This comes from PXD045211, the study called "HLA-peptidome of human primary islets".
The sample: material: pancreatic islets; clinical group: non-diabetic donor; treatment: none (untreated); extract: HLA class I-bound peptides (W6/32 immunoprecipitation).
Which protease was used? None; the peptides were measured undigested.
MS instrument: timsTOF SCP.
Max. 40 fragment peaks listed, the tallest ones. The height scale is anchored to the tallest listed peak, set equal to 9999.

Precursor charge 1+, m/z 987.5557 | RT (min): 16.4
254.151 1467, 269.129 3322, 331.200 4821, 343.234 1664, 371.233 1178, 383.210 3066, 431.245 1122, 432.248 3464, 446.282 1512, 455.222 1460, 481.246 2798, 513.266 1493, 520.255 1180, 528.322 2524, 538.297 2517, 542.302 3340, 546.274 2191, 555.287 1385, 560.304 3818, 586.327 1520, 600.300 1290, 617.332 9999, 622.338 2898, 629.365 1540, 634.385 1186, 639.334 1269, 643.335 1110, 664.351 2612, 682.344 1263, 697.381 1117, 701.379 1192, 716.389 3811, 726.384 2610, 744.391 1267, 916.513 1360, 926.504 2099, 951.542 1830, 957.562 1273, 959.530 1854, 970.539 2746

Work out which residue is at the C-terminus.
Lysine, written K.

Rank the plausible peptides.
ASLVGQTSPK, 0.99

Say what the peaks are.
y3 331.20 | y4 432.25 | y5 560.30 | y6 617.33 | y7 716.39 | y9 916.51 | b4 371.23 | b8 744.39 | y5-H2O 542.30 | y6-NH3 600.30 | b6-H2O 538.30 | b8-H2O 726.38 | a4 343.23 | prec-NH3 970.54

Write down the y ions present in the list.
y3, y4, y5, y6, y7 and y9.

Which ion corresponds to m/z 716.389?
The ion y7 accounts for m/z 716.389: the last 7 residues (VGQTSPK), charge 1+.